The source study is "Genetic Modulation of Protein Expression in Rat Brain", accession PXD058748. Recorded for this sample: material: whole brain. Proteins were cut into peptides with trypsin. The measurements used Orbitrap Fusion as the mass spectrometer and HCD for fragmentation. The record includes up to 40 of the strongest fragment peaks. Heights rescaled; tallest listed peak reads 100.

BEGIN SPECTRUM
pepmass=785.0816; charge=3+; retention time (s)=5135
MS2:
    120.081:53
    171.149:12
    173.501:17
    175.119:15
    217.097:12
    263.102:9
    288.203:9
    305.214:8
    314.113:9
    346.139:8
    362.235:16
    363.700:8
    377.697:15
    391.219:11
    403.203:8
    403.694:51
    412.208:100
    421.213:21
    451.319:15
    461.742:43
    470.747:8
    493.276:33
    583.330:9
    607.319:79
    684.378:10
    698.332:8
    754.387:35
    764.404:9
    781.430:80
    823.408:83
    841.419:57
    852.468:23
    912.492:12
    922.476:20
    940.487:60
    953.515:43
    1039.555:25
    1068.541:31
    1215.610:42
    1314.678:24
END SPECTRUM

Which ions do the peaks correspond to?
823.408 is b5-H2O, 781.430 is y7, 607.319 is b3, 940.487 is b6, 841.419 is b5, 120.081 is imm F, 953.515 is y9, 1215.610 is y11, 754.387 is b4, 493.276 is b2, 1068.541 is y10, 1039.555 is b7, 1314.678 is y12, 852.468 is y8, 922.476 is b6-H2O, 362.235 is b1, 175.119 is y1, 912.492 is a6, 391.219 is y7^2+, 684.378 is y6, 764.404 is y7-NH3, 288.203 is y2, 583.330 is y5, 263.102 is FD internal, 305.214 is whole tag

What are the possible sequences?
[+304.2071]-GMNFSVVVFDTAPTGHTLR
Probability: 0.99